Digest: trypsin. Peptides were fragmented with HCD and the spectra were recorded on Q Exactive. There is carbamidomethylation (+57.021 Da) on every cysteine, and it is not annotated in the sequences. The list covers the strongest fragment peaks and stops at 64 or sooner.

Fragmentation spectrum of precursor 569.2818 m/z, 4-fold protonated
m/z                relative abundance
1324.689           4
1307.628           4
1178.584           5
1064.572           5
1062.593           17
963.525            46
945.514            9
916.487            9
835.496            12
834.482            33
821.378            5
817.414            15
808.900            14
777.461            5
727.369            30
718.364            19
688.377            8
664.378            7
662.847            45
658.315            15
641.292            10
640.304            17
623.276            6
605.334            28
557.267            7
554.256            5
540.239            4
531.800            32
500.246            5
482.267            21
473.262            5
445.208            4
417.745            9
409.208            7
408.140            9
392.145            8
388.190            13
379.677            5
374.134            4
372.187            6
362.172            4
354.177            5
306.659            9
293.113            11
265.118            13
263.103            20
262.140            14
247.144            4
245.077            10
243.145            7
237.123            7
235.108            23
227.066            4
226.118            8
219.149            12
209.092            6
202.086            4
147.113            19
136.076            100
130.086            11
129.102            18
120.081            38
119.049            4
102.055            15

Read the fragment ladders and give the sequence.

The precursor sits at m/z 569.2818 with charge 4+, so the neutral mass is 2273.098 Da.

The y series goes from the C-terminus, and its starting value is water plus a proton (19.018):
y1 147.113: +128.095 = K
y2 262.140: +115.027 = D
y3 409.208: +147.068 = F
y5 664.378: +255.170 = a gap that could be R + V
y6 777.461: +113.083 = L/I
y7 834.482: +57.021 = G
y8 963.525: +129.043 = E
y9 1062.593: +99.068 = V
y11 1324.689: +262.096 = a gap that could be D + F, or M + M
Subtract the last y ion from the whole peptide (MH+): 949.42 = residues left unassigned

From a start of one proton (1.007), the b ions read from the N-terminal end:
b2 243.145: +242.138 = a gap that could be E + L/I, or K + N
b3 372.187: +129.042 = E
b4 500.246: +128.059 = Q
b5 557.267: +57.021 = G
b6 658.315: +101.048 = T
b7 821.378: +163.063 = Y

Given the precursor mass, the b ion at 821.378 and the y ion at 1324.689 break bonds that are 129.05 apart: E

The steps fix (242.138 Da)EQGTYE(262.096 Da)VEGL(255.170 Da)FDK, where a mass stands for residues that they leave open. L stands for leucine or isoleucine, which have the same mass.

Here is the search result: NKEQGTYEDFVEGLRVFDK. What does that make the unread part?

The gap of 242.138 is NK, calculated 242.138.
The gap of 262.096 is DF, calculated 262.095.
The gap of 255.170 is RV, calculated 255.170.
Total: 2273.096 Da calculated, 2273.098 Da from the precursor.

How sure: 99%
Peak identities:
102.055: imm. E
120.081: imm. F
129.102: y1-H2O
130.086: y1-NH3
136.076: imm. Y
147.113: y1
219.149: internal FV-CO
226.118: b2-NH3
227.066: internal ED-H2O
235.108: internal DF-CO
237.123: internal TY-CO
243.145: b2
245.077: internal ED
247.144: internal FV
262.140: y2
263.103: internal DF
265.118: internal TY
293.113: internal YE
354.177: b3-H2O
362.172: internal DFV
372.187: b3
374.134: internal EDF-H2O
392.145: internal EDF
408.140: internal YED
409.208: y3
417.745: y7²⁺
473.262: y8-H2O²⁺
482.267: y8²⁺
500.246: b4
531.800: y9²⁺
540.239: b5-NH3
557.267: b5
605.334: y10²⁺
640.304: b6-H2O
641.292: b6-NH3
658.315: b6
662.847: y11²⁺
664.378: y5
718.364: y12-H2O²⁺
727.369: y12²⁺
777.461: y6
808.900: y13²⁺
821.378: b7
834.482: y7
945.514: y8-H2O
963.525: y8
1062.593: y9
1324.689: y11